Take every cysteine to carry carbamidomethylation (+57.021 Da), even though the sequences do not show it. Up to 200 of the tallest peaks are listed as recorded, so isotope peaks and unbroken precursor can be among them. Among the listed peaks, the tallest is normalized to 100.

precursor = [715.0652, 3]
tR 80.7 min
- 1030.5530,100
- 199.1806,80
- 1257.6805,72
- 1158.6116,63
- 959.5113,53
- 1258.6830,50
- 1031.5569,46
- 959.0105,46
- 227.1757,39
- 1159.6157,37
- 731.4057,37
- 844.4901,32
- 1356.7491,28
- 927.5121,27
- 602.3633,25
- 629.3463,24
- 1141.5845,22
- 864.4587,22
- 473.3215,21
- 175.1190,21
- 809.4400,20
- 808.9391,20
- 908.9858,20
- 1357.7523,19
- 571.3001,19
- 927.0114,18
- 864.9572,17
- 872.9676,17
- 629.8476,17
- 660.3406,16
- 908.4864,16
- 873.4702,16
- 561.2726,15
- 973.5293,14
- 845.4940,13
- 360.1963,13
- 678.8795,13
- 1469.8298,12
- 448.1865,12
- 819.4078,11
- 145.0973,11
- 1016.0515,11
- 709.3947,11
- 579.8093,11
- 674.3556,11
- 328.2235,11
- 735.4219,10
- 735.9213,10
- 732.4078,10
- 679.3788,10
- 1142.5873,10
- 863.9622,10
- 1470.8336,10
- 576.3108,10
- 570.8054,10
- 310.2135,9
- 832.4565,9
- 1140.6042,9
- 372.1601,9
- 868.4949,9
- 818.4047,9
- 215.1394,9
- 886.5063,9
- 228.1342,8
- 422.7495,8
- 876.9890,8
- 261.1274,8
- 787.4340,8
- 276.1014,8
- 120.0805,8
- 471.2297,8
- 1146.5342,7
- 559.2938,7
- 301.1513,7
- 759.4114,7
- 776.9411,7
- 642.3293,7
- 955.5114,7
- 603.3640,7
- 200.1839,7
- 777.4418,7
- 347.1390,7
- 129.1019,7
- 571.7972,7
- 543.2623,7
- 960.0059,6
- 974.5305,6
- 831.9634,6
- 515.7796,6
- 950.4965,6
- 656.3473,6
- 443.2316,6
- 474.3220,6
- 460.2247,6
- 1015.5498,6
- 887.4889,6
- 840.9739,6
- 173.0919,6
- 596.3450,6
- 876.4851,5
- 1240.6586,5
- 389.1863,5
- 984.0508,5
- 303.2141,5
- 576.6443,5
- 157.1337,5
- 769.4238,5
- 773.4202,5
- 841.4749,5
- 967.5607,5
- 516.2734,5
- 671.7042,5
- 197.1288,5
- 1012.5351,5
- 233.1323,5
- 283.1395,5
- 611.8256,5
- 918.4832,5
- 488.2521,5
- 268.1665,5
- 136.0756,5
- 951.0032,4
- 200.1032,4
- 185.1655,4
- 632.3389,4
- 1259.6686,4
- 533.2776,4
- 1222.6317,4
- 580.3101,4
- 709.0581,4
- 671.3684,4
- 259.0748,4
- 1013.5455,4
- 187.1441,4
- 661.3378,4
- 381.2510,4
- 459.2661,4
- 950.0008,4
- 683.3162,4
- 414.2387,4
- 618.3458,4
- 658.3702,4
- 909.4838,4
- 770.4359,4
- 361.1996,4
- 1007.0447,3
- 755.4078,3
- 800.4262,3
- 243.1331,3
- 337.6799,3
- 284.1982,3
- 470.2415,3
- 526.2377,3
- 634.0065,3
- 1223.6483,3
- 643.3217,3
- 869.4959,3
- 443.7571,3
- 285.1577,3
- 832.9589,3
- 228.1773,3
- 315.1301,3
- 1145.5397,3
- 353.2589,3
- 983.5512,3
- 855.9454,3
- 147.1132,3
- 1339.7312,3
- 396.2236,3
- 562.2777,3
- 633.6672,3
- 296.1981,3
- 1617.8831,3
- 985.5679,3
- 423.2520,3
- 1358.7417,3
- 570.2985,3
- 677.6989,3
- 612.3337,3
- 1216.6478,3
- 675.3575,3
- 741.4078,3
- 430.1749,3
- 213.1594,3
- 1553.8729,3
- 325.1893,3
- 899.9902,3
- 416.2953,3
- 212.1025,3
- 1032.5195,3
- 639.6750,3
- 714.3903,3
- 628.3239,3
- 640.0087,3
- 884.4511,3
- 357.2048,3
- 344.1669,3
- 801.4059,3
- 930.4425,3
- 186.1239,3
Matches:
- ILTAQM[+15.9949]LVVQGELEEGLKR 0.99
Chemical formula: C93H163N25O30S
Precursor error: +0.9 ppm
Intensity explained: 82%
Cleavages seen: 18 of 18
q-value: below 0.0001
Source protein: Chloroplast lumen common family protein (KIW84_052083, A0A9D4WP59)
Taxon: Pisum sativum
Observed mass: 2142.174 Da
Residues the ladder does not order: none
Fragment ions:
ion	m/z
y9	1030.55
a2	199.18
y11	1257.68
y10	1158.61
y17²⁺ isotope	959.51
y11 isotope	1258.68
y9 isotope	1031.56
y17²⁺	959.01
b2	227.18
y10 isotope	1159.62
y6	731.41
y7	844.49
y12	1356.75
y17-CH4SO²⁺ isotope	927.51
y5	602.36
y11²⁺	629.35
y10-NH3	1141.58
y15-NH3²⁺	864.46
y4	473.32
y1	175.12
y14²⁺ isotope	809.44
y14²⁺	808.94
y16²⁺ isotope	908.99
y12 isotope	1357.75
y10-NH3²⁺	571.30
y17-CH4SO²⁺	927.01
y15-NH3²⁺ isotope	864.96
y15²⁺	872.97
y11²⁺ isotope	629.85
y16²⁺	908.49
y15²⁺ isotope	873.47
y8	973.53
y7 isotope	845.49
int. M[+15.9949]LV	360.20
y12²⁺	678.88
y13	1469.83
int. TAQM[+15.9949]	448.19
int. TA-CO	145.10
y18²⁺ isotope	1016.05
precursor-NH3³⁺	709.39
y10²⁺	579.81
b6	674.36
b3	328.22
y13²⁺	735.42
y13²⁺ isotope	735.92
y6 isotope	732.41
y12²⁺ isotope	679.38
y10-NH3 isotope	1142.59
y15-H2O²⁺	863.96
y13 isotope	1470.83
y10-H2O²⁺	570.81
b3-H2O	310.21
y10-H2O	1140.60
b8-H2O	868.49
int. LT	215.14
b8	886.51
int. VQ	228.13
y7²⁺	422.75
y16-CH4SO²⁺ isotope	876.99
int. M[+15.9949]L	261.13
b7	787.43
int. QM[+15.9949]	276.10
int. TAQ	301.15
y14-CH4SO²⁺	776.94
y5 isotope	603.36
a2 isotope	200.18
y14-CH4SO²⁺ isotope	777.44
int. AQM[+15.9949]	347.14
y10-NH3²⁺ isotope	571.80
y17²⁺ 2nd isotope	960.01
y8 isotope	974.53
y9²⁺	515.78
y17-NH3²⁺	950.50
b6-H2O	656.35
y4 isotope	474.32
int. AQM[+15.9949]L	460.22
y18²⁺	1015.55
y15-CH4SO²⁺	840.97
int. TA	173.09
y16-CH4SO²⁺	876.49
y11-NH3	1240.66
int. QM[+15.9949]L	389.19
y18-CH4SO²⁺ isotope	984.05
y2	303.21
b7-H2O	769.42
y15-CH4SO²⁺ isotope	841.47
b9-H2O	967.56
int. LT-H2O	197.13
y9-H2O	1012.54
int. M[+15.9949]L-CO	233.13
int. TAQ-H2O	283.14
int. QM[+15.9949]LV	488.25
y17-NH3²⁺ isotope	951.00
int. AQ	200.10
int. LV-CO	185.17
y10²⁺ isotope	580.31
precursor-H2O³⁺	709.06
y9-H2O isotope	1013.55
int. LT-CO	187.14
b4-H2O	381.25
int. M[+15.9949]LVV	459.27
y17-H2O²⁺	950.00
y7-NH3²⁺	414.24
y16²⁺ 2nd isotope	909.48
int. M[+15.9949]LV isotope	361.20
y18-NH3²⁺	1007.04
y14-NH3²⁺	800.43
int. EL	243.13
b8-H2O isotope	869.50
int. VQG	285.16
b2 isotope	228.18
int. QGE	315.13
y18-CH4SO²⁺	983.55
y12-NH3	1339.73
b9	985.57
y7²⁺ isotope	423.25
b6 isotope	675.36
int. LV	213.16
y3	416.30
y17³⁺	639.68
y17³⁺ isotope	640.01
y6-H2O²⁺	357.20

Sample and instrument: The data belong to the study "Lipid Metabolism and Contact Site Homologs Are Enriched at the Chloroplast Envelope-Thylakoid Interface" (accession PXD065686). In terms of species, the sample is from Lathyrus oleraceus. Experimental condition: material: chloroplast membrane fraction; extract: sucrose gradient membrane fraction, in-gel tryptic digest. The peptides result from digestion with trypsin. The spectra were recorded on Orbitrap Eclipse.